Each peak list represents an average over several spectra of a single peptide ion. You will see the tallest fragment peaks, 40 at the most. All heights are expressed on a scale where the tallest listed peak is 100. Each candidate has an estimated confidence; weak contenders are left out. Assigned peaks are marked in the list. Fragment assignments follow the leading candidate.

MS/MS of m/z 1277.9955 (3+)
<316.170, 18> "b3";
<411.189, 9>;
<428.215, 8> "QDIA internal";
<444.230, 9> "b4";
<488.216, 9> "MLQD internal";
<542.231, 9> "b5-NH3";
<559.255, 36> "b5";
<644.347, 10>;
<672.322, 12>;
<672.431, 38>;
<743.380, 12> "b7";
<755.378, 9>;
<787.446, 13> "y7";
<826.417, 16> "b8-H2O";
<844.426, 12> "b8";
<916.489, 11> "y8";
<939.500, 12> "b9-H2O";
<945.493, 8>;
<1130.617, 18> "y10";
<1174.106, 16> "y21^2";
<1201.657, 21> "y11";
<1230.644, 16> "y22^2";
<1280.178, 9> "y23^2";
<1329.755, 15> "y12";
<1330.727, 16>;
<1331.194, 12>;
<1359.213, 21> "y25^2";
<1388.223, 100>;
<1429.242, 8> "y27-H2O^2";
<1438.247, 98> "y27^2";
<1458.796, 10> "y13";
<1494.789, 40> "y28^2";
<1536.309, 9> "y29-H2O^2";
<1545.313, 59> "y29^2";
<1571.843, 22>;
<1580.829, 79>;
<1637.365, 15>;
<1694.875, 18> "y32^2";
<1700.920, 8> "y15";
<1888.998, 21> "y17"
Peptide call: AMLQDIATLTGGTVISEEIGMELEKATLEDLGQAKR
Confidence in the match: near certain, 99%
PTMs: none | Chemical formula: C163H279N43O58S2 | Calculated monoisotopic mass: 3830.9646 Da | Matched intensity: 63% | Source protein: Chaperonin GroEL (groEL, P0A6F5) | Order not fixed by the main ion series: A1-L3, I6-A7, T10-G11, G12-T13, S16-I19, G20-M21, E22-L23, T27-L28, D30-R36

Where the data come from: The biological material was derived from Escherichia coli. Fragmentation = HCD.